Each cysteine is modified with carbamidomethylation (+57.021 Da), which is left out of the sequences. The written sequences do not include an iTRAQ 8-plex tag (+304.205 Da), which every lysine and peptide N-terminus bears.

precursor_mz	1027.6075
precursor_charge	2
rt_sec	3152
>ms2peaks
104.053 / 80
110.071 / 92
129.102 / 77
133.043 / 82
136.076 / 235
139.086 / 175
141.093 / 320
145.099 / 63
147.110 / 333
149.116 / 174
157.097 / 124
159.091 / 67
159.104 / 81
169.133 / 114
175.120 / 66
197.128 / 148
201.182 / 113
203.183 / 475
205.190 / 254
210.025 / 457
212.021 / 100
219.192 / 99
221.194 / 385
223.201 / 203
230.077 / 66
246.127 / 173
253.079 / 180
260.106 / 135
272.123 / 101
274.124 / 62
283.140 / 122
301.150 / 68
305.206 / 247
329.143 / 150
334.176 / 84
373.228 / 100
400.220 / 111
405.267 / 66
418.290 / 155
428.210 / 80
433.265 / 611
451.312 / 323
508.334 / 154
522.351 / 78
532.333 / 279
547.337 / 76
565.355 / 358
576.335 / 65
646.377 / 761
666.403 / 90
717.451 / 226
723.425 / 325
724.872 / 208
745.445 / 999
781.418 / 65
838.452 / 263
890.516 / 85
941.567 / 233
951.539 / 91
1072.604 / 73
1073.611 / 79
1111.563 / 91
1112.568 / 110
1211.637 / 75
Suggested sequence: LETIEITDLTVAK
Conf.: 0.30
Precursor neutral mass: 2053.200 Da
Peak assignments: 745.445: y11-H2O++; 451.312: y1+; 418.290: b1+; 890.516: b5+; 522.351: y2+; 547.337: b2+

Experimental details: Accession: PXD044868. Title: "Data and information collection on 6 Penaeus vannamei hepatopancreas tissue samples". The biological source of the sample is Penaeus vannamei. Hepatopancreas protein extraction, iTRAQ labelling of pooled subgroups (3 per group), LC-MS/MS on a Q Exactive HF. The digestion used trypsin. Measured on Q Exactive HF.